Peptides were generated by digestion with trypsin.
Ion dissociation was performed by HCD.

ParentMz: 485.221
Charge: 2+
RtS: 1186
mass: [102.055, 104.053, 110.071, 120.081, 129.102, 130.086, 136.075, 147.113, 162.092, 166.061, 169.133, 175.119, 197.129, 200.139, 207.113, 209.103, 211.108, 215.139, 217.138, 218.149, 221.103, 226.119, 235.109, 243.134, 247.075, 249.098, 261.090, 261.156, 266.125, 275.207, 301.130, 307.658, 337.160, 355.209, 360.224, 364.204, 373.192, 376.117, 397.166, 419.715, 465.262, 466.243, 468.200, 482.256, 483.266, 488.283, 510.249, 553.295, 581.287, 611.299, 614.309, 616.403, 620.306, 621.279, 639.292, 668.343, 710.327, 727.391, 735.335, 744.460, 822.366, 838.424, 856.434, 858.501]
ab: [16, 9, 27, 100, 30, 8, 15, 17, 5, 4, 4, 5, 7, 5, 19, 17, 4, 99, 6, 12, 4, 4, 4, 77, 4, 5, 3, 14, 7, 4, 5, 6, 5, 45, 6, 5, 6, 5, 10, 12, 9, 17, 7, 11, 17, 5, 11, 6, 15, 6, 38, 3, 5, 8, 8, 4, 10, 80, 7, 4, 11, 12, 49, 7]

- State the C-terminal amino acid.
  K = lysine.

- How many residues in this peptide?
  Number of residues: 8.

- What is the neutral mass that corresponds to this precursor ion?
  Applying (m/z − 1.00728) × 2 yields 968.427 Da.

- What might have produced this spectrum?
  1) FSDMEVNK [99%]

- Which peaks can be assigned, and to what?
  120.081,immonium F
129.102,y1-H2O
207.113,a2
147.113,y1
102.055,immonium E
261.156,y2
822.366,y7
104.053,immonium M
130.086,y1-NH3
735.335,y6
360.224,y3
620.306,y5
376.117,internal DME
235.109,b2